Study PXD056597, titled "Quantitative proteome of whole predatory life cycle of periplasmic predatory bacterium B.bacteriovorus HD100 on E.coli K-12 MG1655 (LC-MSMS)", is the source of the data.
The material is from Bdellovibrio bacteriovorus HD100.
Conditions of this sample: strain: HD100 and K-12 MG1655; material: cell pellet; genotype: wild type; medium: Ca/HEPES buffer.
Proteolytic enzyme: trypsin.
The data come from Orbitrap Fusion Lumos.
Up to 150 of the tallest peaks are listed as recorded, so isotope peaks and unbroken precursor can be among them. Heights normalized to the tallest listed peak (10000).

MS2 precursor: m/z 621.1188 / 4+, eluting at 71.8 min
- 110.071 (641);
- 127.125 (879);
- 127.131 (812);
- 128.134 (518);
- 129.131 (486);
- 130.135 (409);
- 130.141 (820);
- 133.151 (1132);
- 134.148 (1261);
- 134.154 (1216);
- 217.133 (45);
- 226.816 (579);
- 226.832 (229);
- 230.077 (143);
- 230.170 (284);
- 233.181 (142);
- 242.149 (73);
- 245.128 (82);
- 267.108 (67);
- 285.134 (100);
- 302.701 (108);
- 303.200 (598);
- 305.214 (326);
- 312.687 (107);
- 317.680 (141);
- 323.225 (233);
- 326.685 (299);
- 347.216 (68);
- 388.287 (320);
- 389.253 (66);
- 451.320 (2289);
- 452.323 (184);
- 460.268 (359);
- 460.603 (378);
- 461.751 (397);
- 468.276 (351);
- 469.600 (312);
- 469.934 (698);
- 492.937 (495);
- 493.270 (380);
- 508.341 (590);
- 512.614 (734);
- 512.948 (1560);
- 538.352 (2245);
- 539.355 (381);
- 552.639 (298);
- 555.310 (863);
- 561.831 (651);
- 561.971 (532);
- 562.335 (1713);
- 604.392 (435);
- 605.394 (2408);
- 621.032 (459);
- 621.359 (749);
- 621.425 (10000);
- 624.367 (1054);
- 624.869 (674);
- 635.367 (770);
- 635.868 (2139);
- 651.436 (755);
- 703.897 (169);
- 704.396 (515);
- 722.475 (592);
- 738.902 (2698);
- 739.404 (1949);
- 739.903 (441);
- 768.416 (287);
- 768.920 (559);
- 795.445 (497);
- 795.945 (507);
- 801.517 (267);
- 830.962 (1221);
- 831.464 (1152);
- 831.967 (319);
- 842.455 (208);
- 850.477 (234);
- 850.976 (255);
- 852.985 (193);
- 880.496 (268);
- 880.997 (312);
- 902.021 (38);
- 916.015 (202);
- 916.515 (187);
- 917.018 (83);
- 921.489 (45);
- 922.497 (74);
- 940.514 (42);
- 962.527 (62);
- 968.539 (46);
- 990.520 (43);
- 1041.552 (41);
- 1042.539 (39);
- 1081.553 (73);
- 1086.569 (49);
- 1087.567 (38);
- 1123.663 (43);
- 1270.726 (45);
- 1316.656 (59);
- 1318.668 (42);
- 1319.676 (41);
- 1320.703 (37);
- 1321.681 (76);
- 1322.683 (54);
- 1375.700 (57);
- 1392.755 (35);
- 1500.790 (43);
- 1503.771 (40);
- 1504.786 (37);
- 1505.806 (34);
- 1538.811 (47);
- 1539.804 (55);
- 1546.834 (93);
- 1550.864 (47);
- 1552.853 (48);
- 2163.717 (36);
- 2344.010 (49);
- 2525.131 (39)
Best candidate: (+304.21)-YSPYK(+304.21)NDIAVAISK(+304.21) - 99%
Modified residues: a TMTpro tag on the N-terminus, a TMTpro tag on K5 and a TMTpro tag on K14 | Molecular formula: C96[13C]21H188N20[15N]6O31 | Theoretical neutral mass: 2480.4460 Da | Precursor error: +0.0 ppm | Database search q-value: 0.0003 | Species: Bdellovibrio bacteriovorus | Measured neutral mass: 2480.446 Da
Assignments: 127.125 tag reporter; 127.131 tag reporter; 128.134 tag reporter; 129.131 tag reporter; 130.135 tag reporter; 130.141 tag reporter; 133.151 tag reporter; 134.148 tag reporter; 134.154 tag reporter; 242.149 int. AVA; 305.214 whole tag; 451.320 y1; 452.323 y1 isotope; 468.276 b1; 538.352 y2; 539.355 y2 isotope; 555.310 b2; 624.367 b5^2; 624.869 b5^2 isotope; 651.436 y3; 722.475 y4; 738.902 b7^2; 739.404 b7^2 isotope; 739.903 b7^2 2nd isotope; 795.445 b8^2; 795.945 b8^2 isotope; 830.962 b9^2; 831.464 b9^2 isotope; 831.967 b9^2 2nd isotope; 880.496 b10^2; 880.997 b10^2 isotope; 916.015 b11^2; 916.515 b11^2 isotope; 917.018 b11^2 2nd isotope; 922.497 int. PYK(+304.21)ND